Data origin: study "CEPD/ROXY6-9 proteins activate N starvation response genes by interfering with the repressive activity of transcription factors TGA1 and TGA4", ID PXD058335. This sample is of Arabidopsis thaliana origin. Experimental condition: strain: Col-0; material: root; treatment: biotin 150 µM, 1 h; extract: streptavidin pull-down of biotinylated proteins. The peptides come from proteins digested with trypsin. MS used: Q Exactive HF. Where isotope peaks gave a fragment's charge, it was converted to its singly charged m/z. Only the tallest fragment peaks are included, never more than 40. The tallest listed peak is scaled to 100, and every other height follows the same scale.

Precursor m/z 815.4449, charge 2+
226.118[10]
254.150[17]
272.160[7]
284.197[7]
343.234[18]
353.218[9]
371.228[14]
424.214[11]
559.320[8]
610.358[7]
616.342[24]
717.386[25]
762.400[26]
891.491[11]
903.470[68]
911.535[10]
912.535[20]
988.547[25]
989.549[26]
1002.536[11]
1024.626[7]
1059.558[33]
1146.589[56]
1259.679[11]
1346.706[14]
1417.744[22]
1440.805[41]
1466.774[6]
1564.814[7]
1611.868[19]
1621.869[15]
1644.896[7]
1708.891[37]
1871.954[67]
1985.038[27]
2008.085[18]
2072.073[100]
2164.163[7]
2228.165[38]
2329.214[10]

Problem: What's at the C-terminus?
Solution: R (arginine).

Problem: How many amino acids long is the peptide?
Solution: 16 residues.

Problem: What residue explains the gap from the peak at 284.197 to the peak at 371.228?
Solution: A residue mass of 87.032, that of serine (S), matches the observed gap of 87.031.

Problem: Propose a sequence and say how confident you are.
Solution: IVASLSGVWTGPSVTR
Estimated probability: 0.99

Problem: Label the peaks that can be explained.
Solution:
254.15  internal ASL-H2O
272.16  internal ASL
284.20  b3
343.23  a4
353.22  b4-H2O
371.23  b4
559.32  y5
610.36  b7-H2O
616.34  y6
717.39  y7
903.47  y8
1002.54  y9
1059.56  y10
1146.59  y11
1259.68  y12
1346.71  y13
1417.74  y14

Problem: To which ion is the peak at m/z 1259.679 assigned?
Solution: The peak at m/z 1259.679 belongs to y12, i.e. the last 12 residues (LSGVWTGPSVTR), charge 1+.

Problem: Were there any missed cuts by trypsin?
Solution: Missed cleavages: none.